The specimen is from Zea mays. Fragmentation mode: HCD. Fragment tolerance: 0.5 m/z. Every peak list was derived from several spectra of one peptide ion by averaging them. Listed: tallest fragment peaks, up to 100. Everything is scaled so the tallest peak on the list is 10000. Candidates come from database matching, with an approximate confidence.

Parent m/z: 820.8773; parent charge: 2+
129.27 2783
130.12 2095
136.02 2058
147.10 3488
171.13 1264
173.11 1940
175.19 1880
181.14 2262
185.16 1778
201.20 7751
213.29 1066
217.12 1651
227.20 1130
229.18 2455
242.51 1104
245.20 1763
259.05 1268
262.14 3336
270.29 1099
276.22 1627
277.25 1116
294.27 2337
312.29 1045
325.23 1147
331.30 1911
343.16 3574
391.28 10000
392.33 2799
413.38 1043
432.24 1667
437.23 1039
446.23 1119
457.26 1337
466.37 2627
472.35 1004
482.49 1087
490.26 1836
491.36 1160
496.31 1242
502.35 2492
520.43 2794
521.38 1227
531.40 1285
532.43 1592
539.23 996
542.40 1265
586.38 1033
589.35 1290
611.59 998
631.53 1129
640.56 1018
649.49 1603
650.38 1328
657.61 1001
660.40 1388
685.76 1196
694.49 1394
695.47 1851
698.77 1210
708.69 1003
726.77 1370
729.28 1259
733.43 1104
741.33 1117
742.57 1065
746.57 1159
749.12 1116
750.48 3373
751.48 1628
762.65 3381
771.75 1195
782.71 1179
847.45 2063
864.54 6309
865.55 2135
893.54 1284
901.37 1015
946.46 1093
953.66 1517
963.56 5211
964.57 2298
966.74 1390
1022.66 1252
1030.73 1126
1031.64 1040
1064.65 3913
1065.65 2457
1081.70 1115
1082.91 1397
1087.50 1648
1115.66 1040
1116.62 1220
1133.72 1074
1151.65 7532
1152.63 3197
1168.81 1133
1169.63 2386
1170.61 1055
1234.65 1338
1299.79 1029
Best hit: DLNM[Oxidation]STVNTEEPFK
Confidence in the match: firm
Other candidates: n/a
Chemical formula: C69H109N17O27S | Explained intensity: 47% | Bond coverage: 12 of 13 | Order not shown by the fragments: D1-L2
Ion assignments: 147.10 -> y1 +K; 294.27 -> y2 +F; 391.28 -> y3 +P; 520.43 -> y4 +E; 649.49 -> y5 +E; 750.48 -> y6 +T; 864.54 -> y7 +N; 963.56 -> y8 +V; 482.49 -> y8^2; 1064.65 -> y9 +T; 1151.65 -> y10 +S; 229.18 -> b2 +DL; 343.16 -> b3 +N; 490.26 -> b4 +M[Oxidation]; 276.22 -> y2-H2O; 502.35 -> y4-H2O; 733.43 -> y6-NH3; 847.45 -> y7-NH3; 325.23 -> b3-H2O; 472.35 -> b4-H2O; 660.40 -> b6-H2O; 201.20 -> a2; 392.33 -> y3 13C; 521.38 -> y4 13C; 751.48 -> y6 13C; 865.55 -> y7 13C; 964.57 -> y8 13C; 1065.65 -> y9 13C; 1152.63 -> y10 13C